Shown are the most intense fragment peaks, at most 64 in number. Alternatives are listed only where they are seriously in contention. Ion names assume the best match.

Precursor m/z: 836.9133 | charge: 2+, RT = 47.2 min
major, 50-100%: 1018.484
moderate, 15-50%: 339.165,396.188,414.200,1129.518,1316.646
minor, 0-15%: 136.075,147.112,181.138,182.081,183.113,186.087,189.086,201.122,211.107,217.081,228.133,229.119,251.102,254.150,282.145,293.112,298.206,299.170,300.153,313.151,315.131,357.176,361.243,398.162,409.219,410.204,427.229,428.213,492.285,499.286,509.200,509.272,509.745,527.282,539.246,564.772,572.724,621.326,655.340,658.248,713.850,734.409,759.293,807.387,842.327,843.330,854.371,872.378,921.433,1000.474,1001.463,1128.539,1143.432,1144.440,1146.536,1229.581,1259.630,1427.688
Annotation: 1018.484 -> y9, 396.188 -> b4-H2O, 339.165 -> b3-H2O, 1129.518 -> y10-NH3, 1316.646 -> y12, 414.200 -> b4, 201.122 -> a2, 299.170 -> internal-QGL, 1128.539 -> y10-H2O, 527.282 -> b5, 1146.536 -> y10, 499.286 -> a5, 211.107 -> b2-H2O, 357.176 -> b3, 713.850 -> y13-H2O^2, 807.387 -> y7, 492.285 -> y4, 186.087 -> internal-QG, 564.772 -> y10-H2O^2, 1000.474 -> y9-H2O, 509.272 -> b5-H2O, 1259.630 -> y11, 621.326 -> y5, 361.243 -> y3, 1001.463 -> y9-NH3, 229.119 -> b2, 147.112 -> y1, 427.229 -> internal-QGLQ, 509.745 -> y9^2, 658.248 -> internal-PNGEEM, 228.133 -> internal-VQ, 1427.688 -> y13-NH3, 921.433 -> y8, 655.340 -> b6
Rank 1: EVQGLQPNGEEMTLK [firm]
Formula: C70H117N19O26S | Explained intensity: 74% | Protein: Ubiquitin-like modifier-activating enzyme 1 (UBA1, P22314) | Protein's organism: Homo sapiens | Residues the ladder does not order: E1-V2, G9-E10, T13-L14

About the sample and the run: The origin of the sample is Homo sapiens. Sample details: strain: HCA2-hTert; material: primary fibroblasts; genotype: wild type; treatment: heavy SILAC labeling (13C6 Arg, 13C6 Lys); time: 4 days of labeling; medium: SILAC MEM with 15% dialyzed FBS; setting: confluent quiescent culture; fraction: 2. MS/MS fragmentation: HCD.